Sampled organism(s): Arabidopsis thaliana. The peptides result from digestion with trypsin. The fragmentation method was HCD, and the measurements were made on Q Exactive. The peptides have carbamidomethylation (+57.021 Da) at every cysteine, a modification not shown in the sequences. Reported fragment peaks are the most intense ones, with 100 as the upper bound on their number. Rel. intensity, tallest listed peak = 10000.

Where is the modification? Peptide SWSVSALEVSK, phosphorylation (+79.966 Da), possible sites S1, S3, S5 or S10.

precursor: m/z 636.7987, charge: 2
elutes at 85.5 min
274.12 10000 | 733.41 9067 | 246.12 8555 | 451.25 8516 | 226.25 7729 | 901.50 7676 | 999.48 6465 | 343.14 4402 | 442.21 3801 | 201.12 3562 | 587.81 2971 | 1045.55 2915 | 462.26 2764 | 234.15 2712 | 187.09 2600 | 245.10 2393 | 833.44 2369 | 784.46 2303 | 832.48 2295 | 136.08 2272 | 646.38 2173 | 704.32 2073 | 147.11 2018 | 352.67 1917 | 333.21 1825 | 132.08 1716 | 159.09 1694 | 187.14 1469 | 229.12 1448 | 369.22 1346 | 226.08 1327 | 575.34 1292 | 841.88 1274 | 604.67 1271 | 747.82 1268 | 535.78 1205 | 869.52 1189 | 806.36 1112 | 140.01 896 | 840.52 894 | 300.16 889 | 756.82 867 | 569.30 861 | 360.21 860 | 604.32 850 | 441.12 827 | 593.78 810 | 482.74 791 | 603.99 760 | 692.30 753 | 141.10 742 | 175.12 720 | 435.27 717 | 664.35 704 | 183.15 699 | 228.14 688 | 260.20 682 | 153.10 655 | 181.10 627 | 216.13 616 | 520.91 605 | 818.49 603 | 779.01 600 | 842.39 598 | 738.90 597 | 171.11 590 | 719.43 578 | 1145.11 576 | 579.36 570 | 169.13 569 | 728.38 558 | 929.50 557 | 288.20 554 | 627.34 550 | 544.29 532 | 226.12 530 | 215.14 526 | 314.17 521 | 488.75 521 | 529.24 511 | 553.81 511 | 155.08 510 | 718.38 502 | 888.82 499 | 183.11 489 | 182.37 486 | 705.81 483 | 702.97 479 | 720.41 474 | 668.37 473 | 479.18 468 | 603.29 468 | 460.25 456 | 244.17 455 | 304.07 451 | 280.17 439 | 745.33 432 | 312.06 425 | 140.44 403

The modification must be on S3, not on S1, to fit b2+ at 274.12 and y9+ at 999.48. Modification at S3 explains b3+ at 441.12, y7+ at 733.41 and y8+ at 832.48; modification at S5 does not. The signal assigned to y2+ at 234.15, y4+ at 462.26 and y7+ at 733.41 is compatible with S3 and not with S10. Site assignment: S3 (SWS[Phospho]VSALEVSK).

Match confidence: confident, 99%
Assignments:
m/z 147.11: y1+
m/z 159.09: W immonium
m/z 201.12: EV-CO internal
m/z 216.13: y2-H2O+
m/z 229.12: EV internal
m/z 234.15: y2+
m/z 246.12: a2+
m/z 274.12: b2+
m/z 314.17: ALE internal
m/z 333.21: y3+
m/z 343.14: b3-H3PO4+
m/z 441.12: b3+
m/z 442.21: b4-H3PO4+
m/z 451.25: y9-H3PO4++
m/z 462.26: y4+
m/z 529.24: b5-H3PO4+
m/z 544.29: y10-H3PO4++
m/z 575.34: y5+
m/z 587.81: precursor-H3PO4++
m/z 646.38: y6+
m/z 733.41: y7+
m/z 832.48: y8+
m/z 901.50: y9-H3PO4+
m/z 999.48: y9+